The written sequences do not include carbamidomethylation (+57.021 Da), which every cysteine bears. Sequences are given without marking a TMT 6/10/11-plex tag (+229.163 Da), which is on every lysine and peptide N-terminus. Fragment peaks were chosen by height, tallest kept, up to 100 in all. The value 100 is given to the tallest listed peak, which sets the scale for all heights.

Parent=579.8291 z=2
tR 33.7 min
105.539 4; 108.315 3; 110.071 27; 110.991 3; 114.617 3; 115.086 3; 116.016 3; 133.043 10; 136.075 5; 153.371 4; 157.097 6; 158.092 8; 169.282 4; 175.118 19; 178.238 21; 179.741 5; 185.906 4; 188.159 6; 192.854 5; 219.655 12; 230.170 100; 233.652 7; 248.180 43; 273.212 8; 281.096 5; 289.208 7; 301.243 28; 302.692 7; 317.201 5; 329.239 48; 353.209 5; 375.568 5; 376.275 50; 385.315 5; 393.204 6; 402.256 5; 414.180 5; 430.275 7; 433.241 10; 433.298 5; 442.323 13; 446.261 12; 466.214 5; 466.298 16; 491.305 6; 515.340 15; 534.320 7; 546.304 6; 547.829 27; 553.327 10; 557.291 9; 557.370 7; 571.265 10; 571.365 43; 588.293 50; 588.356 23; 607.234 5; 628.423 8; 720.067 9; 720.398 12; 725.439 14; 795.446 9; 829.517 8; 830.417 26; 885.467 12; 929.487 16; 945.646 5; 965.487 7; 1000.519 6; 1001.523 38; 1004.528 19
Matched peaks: {"175.118": "y1", "588.293": "y5", "830.417": "y7", "329.239": "b1", "442.323": "b2", "571.365": "b3", "725.439": "b5", "885.467": "b6", "158.092": "y1-17", "571.265": "y5-17", "301.243": "a1", "414.180": "PGCV internal", "133.043": "imm. C(cam)", "230.170": "cleaved tag"}
Candidates:
1) VIEPGCVR, 0.98
Mods: only the fixed ones; Theoretical neutral mass: 1157.6430 Da; Error: +0.6 ppm; Share of listed intensity explained: 40%; Bonds covered: 6 of 7; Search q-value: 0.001; Taxon: Felis catus; Precursor neutral mass: 1157.644 Da; Order taken from the database: P4-G5

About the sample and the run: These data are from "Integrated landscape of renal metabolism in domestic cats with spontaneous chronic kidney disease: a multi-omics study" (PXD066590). Sample source (organism): Felis catus. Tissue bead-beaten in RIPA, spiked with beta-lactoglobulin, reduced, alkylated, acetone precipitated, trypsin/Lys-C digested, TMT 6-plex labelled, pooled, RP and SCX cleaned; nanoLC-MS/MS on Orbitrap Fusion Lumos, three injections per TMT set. Enzyme: trypsin. The instrument in this experiment was Orbitrap Fusion Lumos.